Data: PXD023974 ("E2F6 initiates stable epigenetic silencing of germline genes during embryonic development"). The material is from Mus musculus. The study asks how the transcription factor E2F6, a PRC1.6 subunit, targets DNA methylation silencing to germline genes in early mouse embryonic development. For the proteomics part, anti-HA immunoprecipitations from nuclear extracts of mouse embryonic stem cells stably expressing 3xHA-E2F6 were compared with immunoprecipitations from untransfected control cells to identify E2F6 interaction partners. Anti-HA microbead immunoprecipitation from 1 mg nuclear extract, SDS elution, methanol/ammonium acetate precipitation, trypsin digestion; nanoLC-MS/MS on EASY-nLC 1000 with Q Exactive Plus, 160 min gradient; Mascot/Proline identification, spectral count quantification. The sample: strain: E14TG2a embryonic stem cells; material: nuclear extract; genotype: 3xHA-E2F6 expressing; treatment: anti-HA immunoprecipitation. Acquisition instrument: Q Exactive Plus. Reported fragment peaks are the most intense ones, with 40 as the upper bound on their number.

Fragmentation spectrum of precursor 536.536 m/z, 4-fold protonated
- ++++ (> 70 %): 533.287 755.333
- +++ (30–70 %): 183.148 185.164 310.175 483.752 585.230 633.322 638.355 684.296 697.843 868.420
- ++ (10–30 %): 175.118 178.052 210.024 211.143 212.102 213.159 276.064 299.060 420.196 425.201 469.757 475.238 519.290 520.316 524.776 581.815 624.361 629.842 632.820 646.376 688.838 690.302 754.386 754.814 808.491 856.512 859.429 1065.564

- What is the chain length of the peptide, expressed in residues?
  The peptide is 19 residues long.

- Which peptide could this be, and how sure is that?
  NPAHPVRGHVPLIAVC(+57.02)DYK [99%]

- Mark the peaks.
  310.175: y2 | 425.201: y3 | 585.230: y4 | 684.296: y5 | 755.333: y6 | 868.420: y7 | 212.102: b2 | 420.196: b4 | 483.752: b9++ | 1065.564: b10 | 533.287: b10++ | 581.815: b11++ | 638.355: b12++ | 475.238: b9-NH3++ | 524.776: b10-NH3++ | 629.842: b12-NH3++ | 183.148: internal PL-CO | 211.143: internal PL | 276.064: internal C(+57.02)D | 646.376: internal PVRGHV

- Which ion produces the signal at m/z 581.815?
  The peak at m/z 581.815 comes from b11++, that is, the first 11 residues (NPAHPVRGHVP), charge 2+.